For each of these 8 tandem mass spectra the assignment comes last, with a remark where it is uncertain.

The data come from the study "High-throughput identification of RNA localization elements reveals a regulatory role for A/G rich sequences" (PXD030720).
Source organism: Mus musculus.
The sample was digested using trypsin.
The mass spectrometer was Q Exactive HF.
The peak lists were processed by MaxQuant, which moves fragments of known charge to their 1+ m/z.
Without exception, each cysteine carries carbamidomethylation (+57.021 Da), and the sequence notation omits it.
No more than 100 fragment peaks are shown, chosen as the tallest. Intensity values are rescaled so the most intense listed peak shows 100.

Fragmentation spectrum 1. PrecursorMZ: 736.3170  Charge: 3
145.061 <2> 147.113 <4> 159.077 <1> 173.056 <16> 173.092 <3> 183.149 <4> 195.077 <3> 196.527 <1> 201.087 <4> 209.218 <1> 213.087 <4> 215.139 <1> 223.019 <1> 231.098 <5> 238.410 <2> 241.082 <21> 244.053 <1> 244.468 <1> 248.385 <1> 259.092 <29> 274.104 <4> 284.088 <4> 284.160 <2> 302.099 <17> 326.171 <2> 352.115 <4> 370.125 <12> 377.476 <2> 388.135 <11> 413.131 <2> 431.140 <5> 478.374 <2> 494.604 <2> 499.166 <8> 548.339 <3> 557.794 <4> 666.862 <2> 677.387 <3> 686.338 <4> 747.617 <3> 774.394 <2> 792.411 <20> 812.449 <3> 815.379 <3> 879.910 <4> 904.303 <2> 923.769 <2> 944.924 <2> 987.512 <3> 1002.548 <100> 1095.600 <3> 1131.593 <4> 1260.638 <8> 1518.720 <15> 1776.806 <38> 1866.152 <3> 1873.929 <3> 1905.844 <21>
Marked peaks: y1 +K (147.11), y5 (548.34), y6 +E (677.39), y7 +D (792.41), y9 +PL (1002.55), y10 +E (1131.59), y11 +E (1260.64), y13 +EE (1518.72), y15 +EE (1776.81), y16 +E (1905.84), b2 +DG (173.06), b3 +E (302.10), b4 +E (431.14), y7-H2O (774.39), y12-H2O^2+ (686.34), y14-H2O^2+ (815.38), y15-H2O^2+ (879.91), b3-H2O (284.09), b4-H2O (413.13), a2 (145.06), a3 (274.10), EE-CO internal (231.10), EE-H2O internal (241.08), EE internal (259.09), PLD internal (326.17), EEE-H2O internal (370.13), EEE internal (388.14)
Sequence: DGEEEEEEEEPLDESSVKK
Certainty: high, 99%

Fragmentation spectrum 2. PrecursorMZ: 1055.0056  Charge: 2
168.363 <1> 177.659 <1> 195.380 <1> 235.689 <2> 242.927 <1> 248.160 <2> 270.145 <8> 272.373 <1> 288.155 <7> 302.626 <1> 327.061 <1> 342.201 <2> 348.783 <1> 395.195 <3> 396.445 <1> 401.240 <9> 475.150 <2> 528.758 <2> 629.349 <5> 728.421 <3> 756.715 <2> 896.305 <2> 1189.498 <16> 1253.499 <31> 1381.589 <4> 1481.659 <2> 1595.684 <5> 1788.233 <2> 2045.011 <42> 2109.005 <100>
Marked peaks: y2 +TK (248.16), y3 +M[Oxidation] (395.20), y10 (1253.50), y11 +K (1381.59), y13 +DV (1595.68), b3 +SSI (288.16), b4 +L (401.24), b6 +LD (629.35), b7 +V (728.42), y10-CH4SO (1189.50), b3-H2O (270.15), p (2109.01), LLD internal (342.20)
Sequence: SSILLDVKPWDDETDM[Oxidation]TK
Certainty: fairly high, 90%

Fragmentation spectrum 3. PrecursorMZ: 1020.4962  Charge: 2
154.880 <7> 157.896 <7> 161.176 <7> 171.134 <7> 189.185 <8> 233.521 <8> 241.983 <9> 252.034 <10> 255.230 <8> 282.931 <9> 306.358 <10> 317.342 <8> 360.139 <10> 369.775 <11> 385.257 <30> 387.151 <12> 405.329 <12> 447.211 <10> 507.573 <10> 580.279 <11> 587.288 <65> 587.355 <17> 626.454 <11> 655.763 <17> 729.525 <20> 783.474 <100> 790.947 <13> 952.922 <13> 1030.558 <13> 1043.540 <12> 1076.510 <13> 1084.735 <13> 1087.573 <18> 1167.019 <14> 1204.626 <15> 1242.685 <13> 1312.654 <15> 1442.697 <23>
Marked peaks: y3 +PLR (385.26), y5 +TT (587.36), y7 +PV (783.47), y12 (1312.65), EADA internal (387.15)
Sequence: VEADAIENGDQDPVTTPLR
Certainty: low, 60%

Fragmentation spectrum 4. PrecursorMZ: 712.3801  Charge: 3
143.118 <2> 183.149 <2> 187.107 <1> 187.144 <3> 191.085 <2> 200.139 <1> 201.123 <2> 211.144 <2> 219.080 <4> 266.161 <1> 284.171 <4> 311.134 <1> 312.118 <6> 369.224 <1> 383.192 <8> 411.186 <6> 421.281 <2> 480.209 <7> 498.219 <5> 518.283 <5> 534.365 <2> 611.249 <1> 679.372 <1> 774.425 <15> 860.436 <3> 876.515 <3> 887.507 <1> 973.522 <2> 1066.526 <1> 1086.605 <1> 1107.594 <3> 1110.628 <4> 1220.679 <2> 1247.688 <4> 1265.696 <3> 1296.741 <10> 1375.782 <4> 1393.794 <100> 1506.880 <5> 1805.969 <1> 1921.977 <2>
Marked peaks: y2 +HK (284.17), y4 +PH (518.28), y7 +NVE (860.44), y8 +L (973.52), y9 +L (1086.61), y11 +PL (1296.74), y12 +P (1393.79), y13 +I (1506.88), b3 +[Gln->pyro-Glu]-QEA (312.12), b4 +V (411.19), b5 +S (498.22), y2-H2O (266.16), y12-H2O (1375.78), b5-H2O (480.21), b6-H2O (611.25), a4 (383.19), IP-CO internal (183.15), VS internal (187.11), SM-CO internal (191.09), IP internal (211.14), SM internal (219.08), IPPL internal (421.28), PPLLL internal (534.37)
Sequence: [Gln->pyro-Glu]-QEAVSMIPPLLLNVEPHHK
Certainty: high, 99%

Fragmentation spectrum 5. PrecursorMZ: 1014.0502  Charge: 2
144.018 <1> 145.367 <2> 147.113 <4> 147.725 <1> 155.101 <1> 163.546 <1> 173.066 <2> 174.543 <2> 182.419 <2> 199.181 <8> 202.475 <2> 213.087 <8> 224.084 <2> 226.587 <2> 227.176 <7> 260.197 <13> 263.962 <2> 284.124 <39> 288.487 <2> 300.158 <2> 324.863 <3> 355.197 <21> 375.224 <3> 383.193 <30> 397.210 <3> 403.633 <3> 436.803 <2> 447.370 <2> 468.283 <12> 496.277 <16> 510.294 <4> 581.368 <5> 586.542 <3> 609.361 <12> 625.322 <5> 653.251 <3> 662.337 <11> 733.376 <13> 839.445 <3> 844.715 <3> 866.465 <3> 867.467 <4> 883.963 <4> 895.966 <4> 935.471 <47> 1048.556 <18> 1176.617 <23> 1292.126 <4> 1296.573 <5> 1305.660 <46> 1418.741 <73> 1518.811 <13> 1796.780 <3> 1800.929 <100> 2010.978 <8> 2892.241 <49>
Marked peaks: y1 +K (147.11), y2 +I (260.20), y3 +D (375.22), y6 +SEA (662.34), y7 +A (733.38), y9 +TT (935.47), y10 +L (1048.56), y11 +Q (1176.62), y12 +E (1305.66), y13 +L (1418.74), y17 (1800.93), b2 +LL (227.18), b5 +PDA (510.29), b6 +V (609.36), a2 (199.18), a6 (581.37), PD internal (213.09), PDA internal (284.12), ADI internal (300.16), PDAV internal (383.19), LPDA internal (397.21), PDAVL internal (496.28), PDAVLE internal (625.32)
Sequence: LLPDAVLEQLTTASEADIK
Certainty: high, 99%

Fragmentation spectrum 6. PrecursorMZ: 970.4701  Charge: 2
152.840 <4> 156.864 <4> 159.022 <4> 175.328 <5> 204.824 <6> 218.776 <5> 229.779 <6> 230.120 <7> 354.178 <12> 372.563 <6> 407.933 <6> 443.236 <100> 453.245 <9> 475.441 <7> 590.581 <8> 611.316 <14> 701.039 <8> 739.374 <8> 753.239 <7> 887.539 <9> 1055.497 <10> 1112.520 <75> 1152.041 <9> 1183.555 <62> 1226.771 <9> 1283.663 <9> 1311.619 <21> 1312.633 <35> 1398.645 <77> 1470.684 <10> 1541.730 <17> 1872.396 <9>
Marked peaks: y5 (443.24), y15 (1055.50), y16 +G (1112.52), y17 +A (1183.56), y19 +GA (1311.62), y20 +S (1398.65), b6-H2O (453.25), b8-H2O (611.32), b10-H2O (739.37)
Sequence: GTVAAAASGAAGGGGGGAGAGAPGGGR
Certainty: low, 60%

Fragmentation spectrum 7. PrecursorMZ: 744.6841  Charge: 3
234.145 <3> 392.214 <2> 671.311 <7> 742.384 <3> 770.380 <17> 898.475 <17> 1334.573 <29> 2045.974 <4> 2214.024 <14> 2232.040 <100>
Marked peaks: y2 +SK (234.15), y4 +SA (392.21), y12 (1334.57), y19 (2045.97), b7 (671.31), b8 +V (770.38), b9 +K (898.48), a8 (742.38), p (2232.04)
Sequence: ADRDAAAVKPTENNEEESASK
Certainty: fairly high, 90%

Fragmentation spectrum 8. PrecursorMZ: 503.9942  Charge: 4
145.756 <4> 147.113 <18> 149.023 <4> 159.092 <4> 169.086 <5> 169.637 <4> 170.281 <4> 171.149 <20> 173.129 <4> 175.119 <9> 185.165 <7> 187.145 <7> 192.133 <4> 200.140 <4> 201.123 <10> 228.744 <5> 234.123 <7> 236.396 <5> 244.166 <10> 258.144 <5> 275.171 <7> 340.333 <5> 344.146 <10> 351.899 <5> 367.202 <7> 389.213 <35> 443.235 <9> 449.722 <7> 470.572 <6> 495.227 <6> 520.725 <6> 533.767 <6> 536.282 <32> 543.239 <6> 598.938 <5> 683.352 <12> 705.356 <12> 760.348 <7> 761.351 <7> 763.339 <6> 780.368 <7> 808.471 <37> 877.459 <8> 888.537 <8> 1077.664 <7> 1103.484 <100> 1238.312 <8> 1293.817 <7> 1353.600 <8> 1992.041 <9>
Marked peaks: y1 +K (147.11), y2 +Q (275.17), y3 +N (389.21), y4 +F (536.28), y5 +F (683.35), b7 (760.35), b10 +LDD (1103.48), y2-NH3 (258.14), y6-NH3 (780.37), b10-H2O^2+ (543.24), DDL internal (344.15)
Sequence: KKDASDDLDDLNFFNQK
Certainty: fairly high, 90%